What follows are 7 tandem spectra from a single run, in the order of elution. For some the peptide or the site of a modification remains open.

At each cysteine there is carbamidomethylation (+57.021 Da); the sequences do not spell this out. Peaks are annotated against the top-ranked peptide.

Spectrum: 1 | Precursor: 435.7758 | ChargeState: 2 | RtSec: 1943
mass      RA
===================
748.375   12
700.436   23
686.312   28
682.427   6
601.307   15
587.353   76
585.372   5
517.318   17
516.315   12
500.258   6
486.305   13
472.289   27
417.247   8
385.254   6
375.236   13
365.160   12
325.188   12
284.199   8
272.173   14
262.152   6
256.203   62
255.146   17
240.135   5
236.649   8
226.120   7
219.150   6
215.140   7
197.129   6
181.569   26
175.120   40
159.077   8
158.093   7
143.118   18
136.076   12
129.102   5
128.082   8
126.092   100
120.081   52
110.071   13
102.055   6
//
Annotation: 126.092 K(ac)-NH3 immonium, 143.118 a1, 158.093 y1-NH3, 175.120 y1, 255.146 y2-NH3, 256.203 a2, 272.173 y2, 284.199 b2, 385.254 y3, 486.305 y4, 587.353 y5, 682.427 y6-H2O, 700.436 y6
Sequence: K(ac)LTTLPR (prob. 0.95)
Molecular formula: C39H71N11O11
Calculated monoisotopic mass: 869.5335 Da

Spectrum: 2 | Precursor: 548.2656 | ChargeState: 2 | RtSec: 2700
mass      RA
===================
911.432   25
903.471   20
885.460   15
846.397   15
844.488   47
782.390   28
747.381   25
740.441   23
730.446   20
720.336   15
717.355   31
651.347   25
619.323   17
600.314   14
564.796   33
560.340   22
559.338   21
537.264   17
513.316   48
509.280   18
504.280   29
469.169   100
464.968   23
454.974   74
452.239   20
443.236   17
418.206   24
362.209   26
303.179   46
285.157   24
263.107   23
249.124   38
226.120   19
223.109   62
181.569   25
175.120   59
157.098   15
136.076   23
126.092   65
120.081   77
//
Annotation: 120.081 F immonium, 157.098 a2, 175.120 y1, 651.347 y5, 782.390 y6, 911.432 y7
Sequence: SPEMIDTFR (prob. 0.65)

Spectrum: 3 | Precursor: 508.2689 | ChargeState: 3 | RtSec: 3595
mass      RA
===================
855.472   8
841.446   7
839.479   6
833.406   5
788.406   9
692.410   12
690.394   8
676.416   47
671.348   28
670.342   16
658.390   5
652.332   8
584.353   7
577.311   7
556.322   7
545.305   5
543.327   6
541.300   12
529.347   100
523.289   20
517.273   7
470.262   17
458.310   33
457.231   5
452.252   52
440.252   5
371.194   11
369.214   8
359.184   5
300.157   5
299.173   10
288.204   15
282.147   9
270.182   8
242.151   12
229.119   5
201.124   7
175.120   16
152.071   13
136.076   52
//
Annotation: no ion series assigned
Sequence: unknown

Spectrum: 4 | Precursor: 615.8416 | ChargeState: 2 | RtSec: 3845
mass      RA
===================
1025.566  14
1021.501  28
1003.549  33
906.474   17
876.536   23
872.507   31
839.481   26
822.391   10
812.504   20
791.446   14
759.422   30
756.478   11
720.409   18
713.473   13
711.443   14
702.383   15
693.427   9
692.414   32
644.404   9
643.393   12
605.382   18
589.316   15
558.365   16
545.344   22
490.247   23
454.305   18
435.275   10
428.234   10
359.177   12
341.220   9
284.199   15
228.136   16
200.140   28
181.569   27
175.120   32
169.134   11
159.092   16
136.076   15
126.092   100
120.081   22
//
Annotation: 126.092 K(ac)-NH3 immonium, 175.120 y1, 200.140 a2, 228.136 b2, 359.177 b3, 490.247 y4, 589.316 y5, 759.422 y6, 872.507 y7, 1003.549 y8
Sequence: NLMIK(ac)VPSMR (prob. 0.95)
Molecular formula: C53H95N15O14S2
Calculated monoisotopic mass: 1229.6624 Da

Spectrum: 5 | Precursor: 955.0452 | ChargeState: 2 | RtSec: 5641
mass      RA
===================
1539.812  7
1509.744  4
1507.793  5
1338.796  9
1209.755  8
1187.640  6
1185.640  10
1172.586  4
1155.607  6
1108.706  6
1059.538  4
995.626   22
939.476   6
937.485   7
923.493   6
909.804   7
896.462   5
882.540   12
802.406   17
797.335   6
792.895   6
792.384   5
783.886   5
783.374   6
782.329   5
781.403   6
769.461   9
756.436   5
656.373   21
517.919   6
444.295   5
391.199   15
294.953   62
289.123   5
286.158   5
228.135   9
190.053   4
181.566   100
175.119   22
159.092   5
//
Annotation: 159.092 W immonium, 175.119 y1, 444.295 y3, 656.373 y5, 769.461 y6, 783.374 b7-H2O, 882.540 y7, 896.462 b8-H2O, 995.626 y8, 1108.706 y9, 1209.755 y10, 1338.796 y11
Sequence: GVVWEETIILLPDK(ac)VR (prob. 0.99)
Molecular formula: C89H145N21O25
Calculated monoisotopic mass: 1908.0720 Da

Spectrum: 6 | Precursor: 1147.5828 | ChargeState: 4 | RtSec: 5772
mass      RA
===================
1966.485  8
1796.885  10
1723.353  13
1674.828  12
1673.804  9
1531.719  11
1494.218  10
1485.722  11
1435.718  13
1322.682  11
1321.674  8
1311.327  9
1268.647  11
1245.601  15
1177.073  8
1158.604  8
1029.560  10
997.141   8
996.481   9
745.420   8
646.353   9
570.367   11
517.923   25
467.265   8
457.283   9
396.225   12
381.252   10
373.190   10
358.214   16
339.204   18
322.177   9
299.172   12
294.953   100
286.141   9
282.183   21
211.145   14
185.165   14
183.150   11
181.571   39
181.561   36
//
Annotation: no ion series assigned
Sequence: unidentified

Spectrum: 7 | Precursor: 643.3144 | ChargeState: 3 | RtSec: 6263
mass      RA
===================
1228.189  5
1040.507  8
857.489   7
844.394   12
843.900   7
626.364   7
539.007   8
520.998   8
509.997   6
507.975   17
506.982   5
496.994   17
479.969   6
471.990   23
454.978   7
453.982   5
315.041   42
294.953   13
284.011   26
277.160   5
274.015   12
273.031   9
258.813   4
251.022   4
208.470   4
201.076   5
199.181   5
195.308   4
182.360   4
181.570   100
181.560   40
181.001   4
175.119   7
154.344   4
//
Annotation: no ion series assigned
Sequence: no peptide assigned

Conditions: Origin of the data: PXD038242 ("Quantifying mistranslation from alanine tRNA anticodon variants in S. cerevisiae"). The biological source of the sample is Saccharomyces cerevisiae. Sample conditions: material: cells; medium: medium lacking leucine and uracil. The digest was prepared with trypsin. Spectra were acquired by HCD fragmentation; the instrument was Orbitrap Eclipse.